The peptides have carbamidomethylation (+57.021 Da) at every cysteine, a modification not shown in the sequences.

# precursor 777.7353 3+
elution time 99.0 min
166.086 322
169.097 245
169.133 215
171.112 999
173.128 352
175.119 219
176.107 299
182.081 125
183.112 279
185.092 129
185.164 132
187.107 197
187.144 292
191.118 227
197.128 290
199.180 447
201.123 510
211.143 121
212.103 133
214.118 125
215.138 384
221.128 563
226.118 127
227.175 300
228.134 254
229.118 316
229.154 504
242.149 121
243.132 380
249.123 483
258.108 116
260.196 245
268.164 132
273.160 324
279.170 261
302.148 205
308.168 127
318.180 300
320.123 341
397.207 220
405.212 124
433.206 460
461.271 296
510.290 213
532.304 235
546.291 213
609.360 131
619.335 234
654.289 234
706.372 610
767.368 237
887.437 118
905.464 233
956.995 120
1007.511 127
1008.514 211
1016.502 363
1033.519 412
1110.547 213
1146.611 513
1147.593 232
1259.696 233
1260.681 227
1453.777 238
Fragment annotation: y2+ (260.196), y4+ (461.271), y5+ (532.304), y6+ (619.335), y7+ (706.372), y9+ (905.464), y10+ (1033.519), y11+ (1146.611), y12+ (1259.696), y14+ (1453.777), y19++ (956.995), y20++ (1007.511), b2+ (171.112), b3+ (318.180), y10-NH3+ (1016.502), int GHL (308.168)
Best candidate: VAFTGSTDVGHLIQQASSASNLK
Estimated probability: 0.99
Modifications: none; Molecular formula: C100H163N29O35; Calculated monoisotopic mass: 2330.1866 Da; Error: -1.1 ppm; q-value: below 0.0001; From protein: aldehyde dehydrogenase (NAD(+)) (aldh2.1, Q7SXU3); Position in protein: 257-279; Organism: Danio rerio; Observed mass: 2330.184 Da; Stretches of unproven order: V1-A2, G5-V9, G10-H11, Q15-A16, S20-N21, L22-K23

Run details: Species: Danio rerio. Conditions of this sample: material: whole larvae; time: 6 days post fertilization. enzyme=trypsin. The instrument was Q Exactive.